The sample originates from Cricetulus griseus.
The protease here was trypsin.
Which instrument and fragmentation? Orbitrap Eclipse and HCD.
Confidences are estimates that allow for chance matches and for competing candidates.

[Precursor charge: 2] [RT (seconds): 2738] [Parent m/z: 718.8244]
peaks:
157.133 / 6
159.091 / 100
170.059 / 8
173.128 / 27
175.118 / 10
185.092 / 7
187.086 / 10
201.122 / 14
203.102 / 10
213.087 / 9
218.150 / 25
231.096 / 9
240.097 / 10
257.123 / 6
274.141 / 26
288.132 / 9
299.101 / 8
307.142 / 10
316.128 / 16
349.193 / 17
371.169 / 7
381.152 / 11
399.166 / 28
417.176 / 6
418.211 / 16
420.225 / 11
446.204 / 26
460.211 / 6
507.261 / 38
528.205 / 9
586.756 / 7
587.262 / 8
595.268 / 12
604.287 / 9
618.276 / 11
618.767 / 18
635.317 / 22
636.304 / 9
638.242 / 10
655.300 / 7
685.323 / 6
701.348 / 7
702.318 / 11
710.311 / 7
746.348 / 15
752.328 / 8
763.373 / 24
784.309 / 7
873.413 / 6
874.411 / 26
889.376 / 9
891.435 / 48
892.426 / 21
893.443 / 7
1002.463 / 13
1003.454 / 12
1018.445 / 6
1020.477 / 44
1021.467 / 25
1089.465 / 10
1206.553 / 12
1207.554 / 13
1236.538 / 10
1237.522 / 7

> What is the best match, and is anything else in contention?
ETWEQQQSAMAK
Posterior probability: 99%
Alternatives: none

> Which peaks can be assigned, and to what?
159.091 is W immonium, 201.122 is y(2)-NH3, 203.102 is a(2), 213.087 is b(2)-H2O, 218.150 is y(2), 231.096 is b(2), 257.123 is QQ internal, 288.132 is TW internal, 316.128 is WE internal, 349.193 is y(3), 399.166 is b(3)-H2O, 417.176 is b(3), 420.225 is y(4), 507.261 is y(5), 528.205 is b(4)-H2O, 595.268 is y(10)-NH3^2, 635.317 is y(6), 710.311 is p-NH3^2, 746.348 is y(7)-NH3, 763.373 is y(7), 873.413 is y(8)-H2O, 874.411 is y(8)-NH3, 891.435 is y(8), 1002.463 is y(9)-H2O, 1003.454 is y(9)-NH3, 1020.477 is y(9), 1206.553 is y(10), 1207.554 is y(10) M+1

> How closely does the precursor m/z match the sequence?
The mass error is -4.1 ppm, as the calculated m/z is 718.8274.

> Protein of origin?
NOP9 nucleolar protein (Nop9, A0A8C2MLV3), residues 620 to 631; it is shared, with other genes numbering 1.